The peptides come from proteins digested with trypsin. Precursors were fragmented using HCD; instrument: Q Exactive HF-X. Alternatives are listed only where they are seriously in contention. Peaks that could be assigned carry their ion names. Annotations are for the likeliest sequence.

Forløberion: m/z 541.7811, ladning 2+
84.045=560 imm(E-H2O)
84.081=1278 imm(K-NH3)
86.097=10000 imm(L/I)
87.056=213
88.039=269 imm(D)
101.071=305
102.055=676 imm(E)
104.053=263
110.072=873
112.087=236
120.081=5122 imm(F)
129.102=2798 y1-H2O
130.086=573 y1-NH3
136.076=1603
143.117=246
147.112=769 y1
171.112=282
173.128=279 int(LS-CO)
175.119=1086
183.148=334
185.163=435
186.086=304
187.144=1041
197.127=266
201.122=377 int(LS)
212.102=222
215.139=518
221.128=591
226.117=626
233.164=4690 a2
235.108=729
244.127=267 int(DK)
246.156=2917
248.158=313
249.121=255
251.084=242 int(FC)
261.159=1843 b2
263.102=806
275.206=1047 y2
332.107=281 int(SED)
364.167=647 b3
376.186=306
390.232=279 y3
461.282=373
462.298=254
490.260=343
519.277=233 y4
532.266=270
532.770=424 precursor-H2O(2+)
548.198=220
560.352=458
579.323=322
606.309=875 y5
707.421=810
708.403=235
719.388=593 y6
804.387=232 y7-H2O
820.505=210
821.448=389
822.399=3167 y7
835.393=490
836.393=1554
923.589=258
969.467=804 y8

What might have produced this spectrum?
LFCLSEDKK - confident, 99%

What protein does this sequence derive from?
Cofilin-1 (CFL1, P23528), residues 37 to 45.

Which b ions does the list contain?
b2 and b3.

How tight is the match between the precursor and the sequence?
From the calculated m/z, 541.7812, an error of -0.1 ppm follows.